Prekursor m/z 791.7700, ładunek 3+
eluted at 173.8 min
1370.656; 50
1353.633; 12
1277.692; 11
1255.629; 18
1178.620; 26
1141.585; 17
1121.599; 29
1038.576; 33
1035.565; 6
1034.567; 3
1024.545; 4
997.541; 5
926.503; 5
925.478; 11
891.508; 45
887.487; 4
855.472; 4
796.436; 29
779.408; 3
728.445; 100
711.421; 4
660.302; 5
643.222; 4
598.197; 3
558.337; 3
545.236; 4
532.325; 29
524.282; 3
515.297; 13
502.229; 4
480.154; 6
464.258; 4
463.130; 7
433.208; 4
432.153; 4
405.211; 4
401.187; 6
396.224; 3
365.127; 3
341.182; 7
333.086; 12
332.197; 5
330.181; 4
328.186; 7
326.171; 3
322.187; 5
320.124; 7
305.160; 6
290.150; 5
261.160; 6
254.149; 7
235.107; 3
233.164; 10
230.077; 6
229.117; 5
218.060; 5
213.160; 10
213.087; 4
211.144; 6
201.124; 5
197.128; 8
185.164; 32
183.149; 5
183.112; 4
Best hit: FLAAAGPVGAAAVVGPVEPFYLTR (0.90)
Modified residues: none
Explained intensity: 23%
Protein match: Uncharacterized protein (CT0912, Q8KDY2)
Location: 291-314
Precursor neutral mass: 2372.288 Da
Fragment assignments: 233.164 a2; 254.149 int(GPV); 261.160 b2; 326.171 int(PVE); 332.197 b3; 396.224 int(PVGAA); 779.408 y6-NH3; 796.436 y6; 855.472 b10; 925.478 y7; 926.503 b11; 997.541 b12; 1024.545 y8; 1121.599 y9; 1178.620 y10; 1277.692 y11

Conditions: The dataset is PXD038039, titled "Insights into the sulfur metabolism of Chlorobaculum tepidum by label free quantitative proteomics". The sample derives from Chlorobaculum tepidum TLS. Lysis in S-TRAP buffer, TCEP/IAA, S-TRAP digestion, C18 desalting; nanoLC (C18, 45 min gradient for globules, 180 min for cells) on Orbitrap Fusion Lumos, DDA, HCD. Conditions of this sample: material: whole cell lysate; time: 20 hours post incubation. The proteins were cleaved with trypsin. The method of fragmentation was HCD.